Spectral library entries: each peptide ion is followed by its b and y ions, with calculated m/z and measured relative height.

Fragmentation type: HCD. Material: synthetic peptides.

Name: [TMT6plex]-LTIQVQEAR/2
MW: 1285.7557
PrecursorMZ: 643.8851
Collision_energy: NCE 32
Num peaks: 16
175.119 42 y1
246.156 100 y2
343.254 44 b1
375.199 5 y3
444.302 27 b2
503.257 6 y4
557.386 26 b3
602.326 9 y5
685.445 61 b4
730.384 18 y6
784.513 42 b5
843.468 21 y7
912.572 27 b6
944.516 65 y8
1041.614 55 b7
1112.651 16 b8

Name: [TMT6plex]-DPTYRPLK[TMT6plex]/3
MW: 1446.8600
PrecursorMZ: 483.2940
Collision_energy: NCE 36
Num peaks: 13
293.710 5 y3²⁺
345.197 55 b1
371.760 1 y4²⁺
376.276 19 y1
431.735 14 b5²⁺
442.250 2 b2
453.292 1 y5²⁺
489.360 7 y2
536.803 2 b7²⁺
543.298 13 b3
552.342 100 y7²⁺
586.413 37 y3
706.361 5 b4

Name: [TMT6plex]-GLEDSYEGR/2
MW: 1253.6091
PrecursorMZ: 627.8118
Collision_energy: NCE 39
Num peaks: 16
175.119 36 y1
232.140 96 y2
287.192 21 b1
361.183 6 y3
400.276 16 b2
524.246 6 y4
529.318 21 b3
611.278 100 y5
644.345 96 b4
726.305 17 y6
731.377 50 b5
855.348 9 y7
894.441 27 b6
968.432 7 y8
1023.483 29 b7
1080.505 20 b8

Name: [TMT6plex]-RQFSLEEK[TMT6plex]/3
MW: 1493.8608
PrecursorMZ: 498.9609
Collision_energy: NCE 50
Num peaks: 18
193.639 42 b1²⁺
257.669 25 b2²⁺
331.203 10 b3²⁺
374.226 6 y4²⁺
374.719 31 b4²⁺
376.276 100 y1
386.271 98 b1
495.782 10 b6²⁺
505.318 54 y2
514.330 10 b2
560.303 2 b7²⁺
634.361 38 y3
661.398 12 b3
747.445 12 y4
748.430 17 b4
861.514 4 b5
990.557 6 b6
1119.600 2 b7

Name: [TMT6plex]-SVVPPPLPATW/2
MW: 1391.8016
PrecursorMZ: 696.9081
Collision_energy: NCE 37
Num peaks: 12
205.097 12 y1
306.145 23 y2
317.202 5 b1
416.271 29 b2
474.235 13 y4
515.339 100 b3
612.392 7 b4
709.445 2 b5
781.424 4 y7
806.497 1 b6
878.477 2 y8
919.581 16 b7

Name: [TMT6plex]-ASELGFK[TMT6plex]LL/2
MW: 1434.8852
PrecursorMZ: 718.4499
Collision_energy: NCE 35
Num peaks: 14
301.207 66 b1
388.239 33 b2
517.282 82 b3
596.361 100 b7²⁺
602.444 29 y3
630.366 51 b4
652.903 60 b8²⁺
687.387 45 b5
749.512 15 y4
806.534 52 y5
834.456 27 b6
919.618 38 y6
1048.660 15 y7
1135.692 38 y8

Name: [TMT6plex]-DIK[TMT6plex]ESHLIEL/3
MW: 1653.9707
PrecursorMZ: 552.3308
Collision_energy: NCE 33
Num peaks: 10
132.102 2 y1
261.145 3 y2
345.197 1 b1
374.229 2 y3
472.794 7 b4²⁺
516.310 24 b5²⁺
584.840 100 b6²⁺
641.382 39 b7²⁺
697.924 9 b8²⁺
762.445 3 b9²⁺

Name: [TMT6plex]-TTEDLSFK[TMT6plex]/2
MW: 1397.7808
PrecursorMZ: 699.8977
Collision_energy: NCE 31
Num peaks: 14
331.218 28 b1
376.276 32 y1
432.266 12 b2
523.344 22 y2
561.308 20 b3
610.376 31 y3
676.335 100 b4
723.460 76 y4
789.419 21 b5
838.487 23 y5
876.451 23 b6
967.530 14 y6
1023.520 11 b7
1068.578 29 y7

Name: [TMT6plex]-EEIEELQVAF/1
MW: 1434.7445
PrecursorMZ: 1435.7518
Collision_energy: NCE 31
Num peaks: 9
359.213 9 b1
488.255 30 b2
601.339 21 b3
730.382 42 b4
859.425 98 b5
972.509 65 b6
1100.567 100 b7
1199.636 37 b8
1270.673 17 b9

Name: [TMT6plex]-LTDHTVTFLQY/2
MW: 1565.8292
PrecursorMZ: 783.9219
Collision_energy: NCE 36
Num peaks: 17
182.081 7 y1
310.140 7 y2
343.254 7 b1
399.221 100 b5²⁺
444.302 5 b2
448.756 29 b6²⁺
499.279 43 b7²⁺
559.329 90 b3
572.814 14 b8²⁺
629.356 2 b9²⁺
696.388 40 b4
797.435 24 b5
871.456 2 y7
896.504 12 b6
997.552 10 b7
1144.620 5 b8
1257.704 2 b9